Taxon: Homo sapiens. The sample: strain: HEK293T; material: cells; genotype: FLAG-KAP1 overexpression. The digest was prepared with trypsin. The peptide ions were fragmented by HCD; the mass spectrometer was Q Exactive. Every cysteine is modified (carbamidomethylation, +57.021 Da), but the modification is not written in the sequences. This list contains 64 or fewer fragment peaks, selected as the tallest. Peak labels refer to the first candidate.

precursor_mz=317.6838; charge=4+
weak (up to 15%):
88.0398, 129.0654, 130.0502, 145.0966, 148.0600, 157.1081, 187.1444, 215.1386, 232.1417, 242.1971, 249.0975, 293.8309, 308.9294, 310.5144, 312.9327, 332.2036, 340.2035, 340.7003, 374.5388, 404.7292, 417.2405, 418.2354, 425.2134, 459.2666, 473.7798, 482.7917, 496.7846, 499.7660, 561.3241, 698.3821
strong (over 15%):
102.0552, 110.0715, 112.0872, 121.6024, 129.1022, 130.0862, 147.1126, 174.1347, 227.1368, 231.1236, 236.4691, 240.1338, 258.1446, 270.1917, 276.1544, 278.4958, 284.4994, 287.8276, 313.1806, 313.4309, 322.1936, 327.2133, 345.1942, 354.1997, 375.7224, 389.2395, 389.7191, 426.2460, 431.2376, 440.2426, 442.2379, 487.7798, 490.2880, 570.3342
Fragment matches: imm D = 88.0398, imm H = 110.0715, imm R-NH3 = 112.0872, y_1-H2O = 129.1022, y_1-NH3 = 130.0862, y_1 = 147.1126, int. TL-CO = 187.1444, int. TL = 215.1386, b_6^3 = 236.4691, a_2 = 242.1971, y_2-H2O = 258.1446, b_2 = 270.1917, y_2 = 276.1544, b_8^3 = 293.8309, precursor-H2O^4 = 313.1806, precursor-H2O^4 iso1 = 313.4309, b_3 = 327.2133, b_6-H2O^2 = 345.1942, b_6^2 = 354.1997, b_10^3 = 374.5388, y_3 = 389.2395, b_7^2 = 389.7191, b_4-NH3 = 425.2134, b_8-H2O^2 = 431.2376, b_8^2 = 440.2426, b_4 = 442.2379, b_9-H2O^2 = 487.7798, y_4 = 490.2880, b_9^2 = 496.7846, y_9^2 = 499.7660, y_5 = 561.3241, b_5 = 570.3342, y_6 = 698.3821
Top hit: RLGDKHATLQ(deam)K (99%)
PTMs: deamidation on Q10
Molecular formula: C54H94N18O17
Calculated monoisotopic mass: 1266.7044 Da
Mass error: +1.3 ppm
Share of listed intensity explained: 69%
Bond coverage: 9 of 10
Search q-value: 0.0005
Protein: Transcription intermediary factor 1-beta (TRIM28, Q13263)
Position in protein: 262-272